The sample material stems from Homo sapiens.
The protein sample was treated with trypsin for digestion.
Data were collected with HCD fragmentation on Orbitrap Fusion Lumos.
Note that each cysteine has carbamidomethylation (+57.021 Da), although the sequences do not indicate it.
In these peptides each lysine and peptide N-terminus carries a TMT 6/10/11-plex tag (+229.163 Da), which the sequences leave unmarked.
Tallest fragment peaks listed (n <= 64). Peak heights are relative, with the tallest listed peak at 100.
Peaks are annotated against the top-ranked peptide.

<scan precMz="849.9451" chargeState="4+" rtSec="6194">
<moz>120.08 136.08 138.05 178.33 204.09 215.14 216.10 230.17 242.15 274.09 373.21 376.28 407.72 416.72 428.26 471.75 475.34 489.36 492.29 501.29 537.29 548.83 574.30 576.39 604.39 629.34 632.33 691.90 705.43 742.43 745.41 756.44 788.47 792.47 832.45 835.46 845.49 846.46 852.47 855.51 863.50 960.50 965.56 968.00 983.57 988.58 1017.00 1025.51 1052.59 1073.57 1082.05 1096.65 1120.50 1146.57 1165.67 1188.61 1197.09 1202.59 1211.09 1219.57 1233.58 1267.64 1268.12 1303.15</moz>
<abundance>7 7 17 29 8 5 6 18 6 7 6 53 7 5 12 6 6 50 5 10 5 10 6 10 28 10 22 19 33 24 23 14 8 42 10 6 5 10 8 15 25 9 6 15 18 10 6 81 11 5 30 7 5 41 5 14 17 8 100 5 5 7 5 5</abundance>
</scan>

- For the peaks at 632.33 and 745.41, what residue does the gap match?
  Peak-to-peak difference 113.08; matches leucine or isoleucine (L/I), residue mass 113.08.

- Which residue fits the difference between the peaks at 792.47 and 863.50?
  A gap of 71.03 fits alanine (A), residue mass 71.04.

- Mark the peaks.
  - 376.28: y1 +K
- 489.36: y2 +L
- 604.39: y3 +D
- 705.43: y4 +T
- 792.47: y5 +S
- 863.50: y6 +A
- 501.29: b3 +AAE
- 632.33: b4 +M
- 745.41: b5 +L
- 832.45: b6 +S
- 960.50: b7 +Q
- 1188.61: b9 +LD
- 846.46: b13^2+
- 968.00: b15^2+ +NE
- 1025.51: b16^2+ +D
- 1082.05: b17^2+ +L
- 1146.57: b18^2+ +E
- 1211.09: b19^2+ +E
- 1267.64: b20^2+ +I
- 1303.15: b21^2+ +A
- 845.49: y6-H2O
- 1017.00: b16-NH3^2+
- 1202.59: b19-NH3^2+
- 216.10: internal SQ
- 242.15: internal QL
- 373.21: internal IAST
- 120.08: imm. F
- 230.17: intact tag

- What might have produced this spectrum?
  AAEMLSQLDLFSRNEDLEEIASTDLK, probability 99%